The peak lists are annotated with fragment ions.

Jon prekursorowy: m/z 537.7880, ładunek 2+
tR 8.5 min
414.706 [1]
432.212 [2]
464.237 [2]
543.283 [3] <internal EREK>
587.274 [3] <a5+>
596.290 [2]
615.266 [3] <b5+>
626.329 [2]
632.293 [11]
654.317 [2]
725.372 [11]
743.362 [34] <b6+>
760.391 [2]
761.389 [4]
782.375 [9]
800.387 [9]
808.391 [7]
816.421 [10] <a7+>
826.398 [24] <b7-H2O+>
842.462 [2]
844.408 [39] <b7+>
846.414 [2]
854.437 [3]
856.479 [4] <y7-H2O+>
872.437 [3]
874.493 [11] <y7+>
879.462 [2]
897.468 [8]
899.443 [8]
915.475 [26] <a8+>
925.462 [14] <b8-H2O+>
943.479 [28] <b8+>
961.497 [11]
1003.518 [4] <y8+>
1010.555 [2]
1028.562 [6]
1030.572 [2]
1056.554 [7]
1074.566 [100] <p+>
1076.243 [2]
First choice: AEEREKTVL
Conf.: 0.99
Formula: C45H79N13O17
Calculated mass: 1073.5717 Da
Error: -9.5 ppm
Share of listed intensity explained: 71%
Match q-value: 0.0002
Source protein: Cingulin (CGN, Q9P2M7)
Location: 1063-1071
Precursor neutral mass: 1073.561 Da
Order not fixed by the main ion series: E3-E5

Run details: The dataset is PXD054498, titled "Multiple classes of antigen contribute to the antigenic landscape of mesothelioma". The specimen is from Homo sapiens. Experimental condition: material: pleural effusion cells; clinical group: epithelioid malignant pleural mesothelioma; extract: HLA class I peptides (W6/32 immunoprecipitation). Proteolytic digestion was not part of the sample preparation. The mass spectrometer was Bruker Daltonics timsTOF series.